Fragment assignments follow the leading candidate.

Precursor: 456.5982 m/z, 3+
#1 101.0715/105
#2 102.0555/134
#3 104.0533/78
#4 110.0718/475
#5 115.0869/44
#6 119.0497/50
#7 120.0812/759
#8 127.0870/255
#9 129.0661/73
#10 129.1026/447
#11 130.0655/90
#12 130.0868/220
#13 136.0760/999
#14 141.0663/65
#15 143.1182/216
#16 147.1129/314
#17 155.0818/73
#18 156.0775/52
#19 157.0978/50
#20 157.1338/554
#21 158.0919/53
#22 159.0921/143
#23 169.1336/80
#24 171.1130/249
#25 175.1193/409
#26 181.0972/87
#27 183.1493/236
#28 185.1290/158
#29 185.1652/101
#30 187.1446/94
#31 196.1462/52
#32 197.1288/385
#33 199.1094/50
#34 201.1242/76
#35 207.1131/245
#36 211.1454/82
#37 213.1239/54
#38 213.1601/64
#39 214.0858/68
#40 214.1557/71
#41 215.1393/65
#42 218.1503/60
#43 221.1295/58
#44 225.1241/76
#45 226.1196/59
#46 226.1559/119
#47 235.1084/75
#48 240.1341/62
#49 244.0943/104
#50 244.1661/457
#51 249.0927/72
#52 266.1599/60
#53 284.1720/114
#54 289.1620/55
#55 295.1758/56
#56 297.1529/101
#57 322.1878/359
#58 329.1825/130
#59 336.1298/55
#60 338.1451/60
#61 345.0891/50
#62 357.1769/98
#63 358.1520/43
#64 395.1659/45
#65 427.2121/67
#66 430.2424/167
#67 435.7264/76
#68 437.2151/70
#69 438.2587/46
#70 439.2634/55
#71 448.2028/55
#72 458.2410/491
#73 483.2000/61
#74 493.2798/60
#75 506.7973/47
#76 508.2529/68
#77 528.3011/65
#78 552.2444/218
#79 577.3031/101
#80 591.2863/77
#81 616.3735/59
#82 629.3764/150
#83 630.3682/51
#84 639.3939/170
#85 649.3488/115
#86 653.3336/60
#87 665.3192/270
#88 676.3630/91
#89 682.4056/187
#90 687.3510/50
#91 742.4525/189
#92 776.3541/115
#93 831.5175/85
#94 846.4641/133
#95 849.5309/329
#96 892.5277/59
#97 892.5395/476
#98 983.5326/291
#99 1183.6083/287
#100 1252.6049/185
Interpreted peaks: y1 (147.1129), y2 (284.1720), y5 (682.4056), y7 (892.5395), y8 2+ (528.3011), y1-H2O (129.1026), y1-NH3 (130.0868), y2-H2O (266.1599), y7-NH3 2+ (438.2587), b2-NH3 (225.1241), b3-H2O (295.1758), b4-H2O (458.2410), a1 (101.0715), a2 (214.1557), immonium H (110.0718), immonium Y (136.0760)
Peptide call: QLAYPINK(carb)LHK
ID confidence: likely, 80%
Measured neutral mass: 1366.773 Da

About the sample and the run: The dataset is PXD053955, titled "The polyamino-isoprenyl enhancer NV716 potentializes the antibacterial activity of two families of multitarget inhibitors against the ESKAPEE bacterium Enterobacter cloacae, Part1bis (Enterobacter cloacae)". The sample material stems from Enterobacter cloacae. The sample: strain: ATCC 23355; material: cell lysate; extract: streptavidin enrichment of click-labelled proteins. The enzyme used for digestion was trypsin. Recorded on Q Exactive Plus. Where isotope peaks gave a fragment's charge, it was converted to its singly charged m/z.